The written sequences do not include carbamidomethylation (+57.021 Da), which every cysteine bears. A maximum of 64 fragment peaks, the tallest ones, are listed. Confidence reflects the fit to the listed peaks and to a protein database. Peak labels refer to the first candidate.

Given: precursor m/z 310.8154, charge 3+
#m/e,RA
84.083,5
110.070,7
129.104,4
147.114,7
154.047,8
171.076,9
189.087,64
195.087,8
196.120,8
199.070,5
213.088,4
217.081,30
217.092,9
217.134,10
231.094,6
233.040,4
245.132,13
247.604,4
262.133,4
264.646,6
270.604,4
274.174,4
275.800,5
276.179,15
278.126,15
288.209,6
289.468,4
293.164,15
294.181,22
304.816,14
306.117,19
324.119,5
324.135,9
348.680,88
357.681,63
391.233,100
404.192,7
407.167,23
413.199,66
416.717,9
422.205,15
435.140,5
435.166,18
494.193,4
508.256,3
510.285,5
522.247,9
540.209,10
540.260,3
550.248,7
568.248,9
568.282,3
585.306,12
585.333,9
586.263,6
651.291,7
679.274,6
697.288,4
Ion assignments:
147.114  y1
294.181  y2
391.233  y3
196.120  y3++
264.646  y4++
585.306  y5
293.164  y5++
357.681  y6++
422.205  y7++
217.081  b2
540.209  b5
270.604  b5++
510.285  y4-H2O
568.282  y5-NH3
348.680  y6-H2O++
413.199  y7-H2O++
199.070  b2-H2O
189.087  a2
304.816  p-H2O+++
195.087  GH internal
110.070  immonium H
Possible peptides:
1. SEEGHPFK	75%
2. TDEGHPFK	20%
More than one sequence is compatible with the scan.
Neutral mass: 929.424 Da

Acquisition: organism=Homo sapiens. Sample conditions: material: induced pluripotent stem cells; strain: 32R1-P32. The digesting enzyme was trypsin. The data come from TripleTOF 5600.